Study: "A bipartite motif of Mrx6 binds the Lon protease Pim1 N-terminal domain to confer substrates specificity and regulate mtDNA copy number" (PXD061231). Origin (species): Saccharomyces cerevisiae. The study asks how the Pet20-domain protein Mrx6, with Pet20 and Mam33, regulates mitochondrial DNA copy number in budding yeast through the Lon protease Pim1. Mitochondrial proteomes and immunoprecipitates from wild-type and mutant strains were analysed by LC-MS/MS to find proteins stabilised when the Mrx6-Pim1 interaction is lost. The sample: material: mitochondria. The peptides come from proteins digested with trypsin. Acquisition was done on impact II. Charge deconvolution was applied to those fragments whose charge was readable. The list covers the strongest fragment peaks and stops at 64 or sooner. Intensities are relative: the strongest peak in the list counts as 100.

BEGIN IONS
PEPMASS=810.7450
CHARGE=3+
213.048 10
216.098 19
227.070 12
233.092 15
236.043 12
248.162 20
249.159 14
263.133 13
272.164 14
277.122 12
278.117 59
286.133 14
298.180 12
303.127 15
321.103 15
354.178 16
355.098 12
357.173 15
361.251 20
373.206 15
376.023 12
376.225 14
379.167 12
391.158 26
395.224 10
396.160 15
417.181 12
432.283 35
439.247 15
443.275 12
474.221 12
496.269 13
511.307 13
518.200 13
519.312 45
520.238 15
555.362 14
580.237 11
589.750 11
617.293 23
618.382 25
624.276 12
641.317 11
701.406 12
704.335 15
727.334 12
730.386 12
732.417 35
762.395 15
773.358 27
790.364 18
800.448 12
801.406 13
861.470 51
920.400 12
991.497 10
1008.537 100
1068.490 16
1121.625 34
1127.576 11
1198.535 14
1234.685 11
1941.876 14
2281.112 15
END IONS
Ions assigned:
248.16 y2 +TK
361.25 y3 +L
432.28 y4 +A
519.31 y5 +S
618.38 y6 +V
732.42 y7 +N
861.47 y8 +E
1008.54 y9 +F
1121.63 y10 +L
1234.69 y11 +L
278.12 b2 +YN
379.17 b3 +T
580.24 b5 +NS
790.36 b7 +PI
991.50 y9-NH3
730.39 y13-H2O++
773.36 b7-NH3
216.10 int(NT)
373.21 int(SALT)
520.24 int(IYNE)
617.29 int(PIYNE)
First choice: YNTNSPIYNELLFENVSALTK
Estimated probability: 99%
Modifications: none; Monoisotopic mass: 2429.2115 Da; Mass error: +0.7 ppm; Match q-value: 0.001; Source protein: Protein SOV1, mitochondrial (SOV1, Q04748); Residues: 486-506; Species: Saccharomyces cerevisiae; Measured neutral mass: 2429.213 Da